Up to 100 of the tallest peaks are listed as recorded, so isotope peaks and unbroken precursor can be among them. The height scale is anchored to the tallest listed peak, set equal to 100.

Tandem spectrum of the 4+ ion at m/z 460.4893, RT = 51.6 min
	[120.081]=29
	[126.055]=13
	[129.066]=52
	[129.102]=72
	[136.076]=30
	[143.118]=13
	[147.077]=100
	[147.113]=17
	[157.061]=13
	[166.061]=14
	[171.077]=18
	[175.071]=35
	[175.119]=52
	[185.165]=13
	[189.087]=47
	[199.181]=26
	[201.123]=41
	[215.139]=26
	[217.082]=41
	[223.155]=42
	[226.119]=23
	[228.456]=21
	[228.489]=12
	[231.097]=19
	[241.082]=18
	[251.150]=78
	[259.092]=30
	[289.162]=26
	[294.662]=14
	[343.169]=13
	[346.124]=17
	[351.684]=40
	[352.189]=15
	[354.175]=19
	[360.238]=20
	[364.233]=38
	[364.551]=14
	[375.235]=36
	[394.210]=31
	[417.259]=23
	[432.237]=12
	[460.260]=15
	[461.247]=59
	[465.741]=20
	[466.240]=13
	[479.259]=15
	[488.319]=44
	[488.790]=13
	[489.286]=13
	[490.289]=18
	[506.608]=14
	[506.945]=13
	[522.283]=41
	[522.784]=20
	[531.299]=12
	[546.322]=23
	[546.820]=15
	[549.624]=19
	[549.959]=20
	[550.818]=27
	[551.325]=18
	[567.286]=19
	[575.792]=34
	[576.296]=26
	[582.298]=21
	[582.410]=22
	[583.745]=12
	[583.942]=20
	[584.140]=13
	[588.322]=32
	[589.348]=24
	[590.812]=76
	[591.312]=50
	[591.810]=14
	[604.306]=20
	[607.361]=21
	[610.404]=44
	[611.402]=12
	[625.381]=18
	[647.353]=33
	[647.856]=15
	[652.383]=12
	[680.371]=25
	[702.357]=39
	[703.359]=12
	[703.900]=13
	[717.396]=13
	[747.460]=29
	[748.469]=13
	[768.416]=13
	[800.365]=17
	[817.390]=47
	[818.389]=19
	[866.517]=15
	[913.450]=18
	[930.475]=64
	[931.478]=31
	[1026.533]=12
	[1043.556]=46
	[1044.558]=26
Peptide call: SSEEILHLLDNGNKNR
Confidence in the match: high
Modified residues: none
Formula: C76H127N25O28
Calculated monoisotopic mass: 1837.9282 Da
Precursor error: -0.1 ppm
Matched intensity: 43%
Bond coverage: 14 of 15
Source protein: Kinesin-like protein KIF18A (KIF18A, Q8NI77)
Taxon: Homo sapiens
Measured neutral mass: 1837.928 Da
Order not shown by the fragments: none
Fragment matches:
175.119: y1
289.162: y2
417.259: y3
531.299: y4
588.322: y5
294.662: y5 2+
702.357: y6
351.684: y6 2+
817.390: y7
930.475: y8
465.741: y8 2+
1043.556: y9
522.283: y9 2+
590.812: y10 2+
394.210: y10 3+
647.353: y11 2+
703.900: y12 2+
768.416: y13 2+
175.071: b2
343.169: y6-NH3 2+
800.365: y7-NH3
913.450: y8-NH3
1026.533: y9-NH3
582.298: y10-NH3 2+
157.061: b2-H2O
147.077: a2
346.124: SEE internal
364.233: ILH internal
479.259: HLLD internal
352.189: y6 2+ M+1
466.240: y8 2+ M+1
522.784: y9 2+ M+1
591.312: y10 2+ M+1
591.810: y10 2+ M+2
647.856: y11 2+ M+1
703.359: y6 M+1
818.389: y7 M+1
931.478: y8 M+1
1044.558: y9 M+1

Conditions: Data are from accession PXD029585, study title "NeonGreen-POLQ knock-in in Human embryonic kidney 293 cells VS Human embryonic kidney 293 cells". Sampled organism(s): Homo sapiens. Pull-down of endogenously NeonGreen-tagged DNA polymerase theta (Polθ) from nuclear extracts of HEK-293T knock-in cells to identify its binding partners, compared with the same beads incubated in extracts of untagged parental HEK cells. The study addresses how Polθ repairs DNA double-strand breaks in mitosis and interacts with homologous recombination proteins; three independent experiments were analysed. Recorded for this sample: strain: HEK-293T; material: nuclear extract; extract: mNeonGreen-Trap immunoprecipitation. The protease used was trypsin. These are HCD spectra acquired on Orbitrap Exploris 480.